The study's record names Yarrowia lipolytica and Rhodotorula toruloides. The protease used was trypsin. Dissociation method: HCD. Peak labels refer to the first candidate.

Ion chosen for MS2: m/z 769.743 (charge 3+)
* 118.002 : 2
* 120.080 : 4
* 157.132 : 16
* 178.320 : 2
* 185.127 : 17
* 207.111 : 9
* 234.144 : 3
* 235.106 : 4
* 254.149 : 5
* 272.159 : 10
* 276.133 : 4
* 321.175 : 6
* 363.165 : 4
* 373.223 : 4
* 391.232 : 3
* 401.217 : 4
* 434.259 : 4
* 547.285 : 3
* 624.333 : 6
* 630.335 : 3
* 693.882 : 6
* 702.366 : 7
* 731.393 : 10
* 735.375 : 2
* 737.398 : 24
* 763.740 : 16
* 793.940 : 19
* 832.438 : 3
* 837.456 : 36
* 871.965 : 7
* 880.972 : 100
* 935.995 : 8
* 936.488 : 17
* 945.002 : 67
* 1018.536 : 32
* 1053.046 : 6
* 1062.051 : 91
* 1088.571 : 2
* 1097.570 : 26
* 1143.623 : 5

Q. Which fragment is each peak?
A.
y2+ +SK 234.144
y3+ +S 321.175
y4+ +I 434.259
y7+ +PAE 731.393
y8+ +T 832.438
y11+ +PTL 1143.623
y13++ +SR 693.882
y14++ +S 737.398
y15++ +I 793.940
y17++ +SS 880.972
y18++ +Q 945.002
y19++ +F 1018.536
y20++ +S 1062.051
y21++ +A 1097.570
b2+ +LA 185.127
b3+ +S 272.159
b5+ +FQ 547.285
y17-H2O++ 871.965
y18-H2O++ 935.995
y18-NH3++ 936.488
y20-H2O++ 1053.046
y21-H2O++ 1088.571
b3-H2O+ 254.149
b4-H2O+ 401.217
a2+ 157.132
p-H2O+++ 763.740
internal SF-CO 207.111
internal SF 235.106
internal FQ 276.133
internal SFQ 363.165
imm F 120.080

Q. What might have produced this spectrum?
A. LASFQSSISSRPTLTPAEISSK
Reliability: 99%
Other contenders: -

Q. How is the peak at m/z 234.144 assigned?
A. Assignment for m/z 234.144: y2+, i.e. the last 2 residues (SK), charge 1+.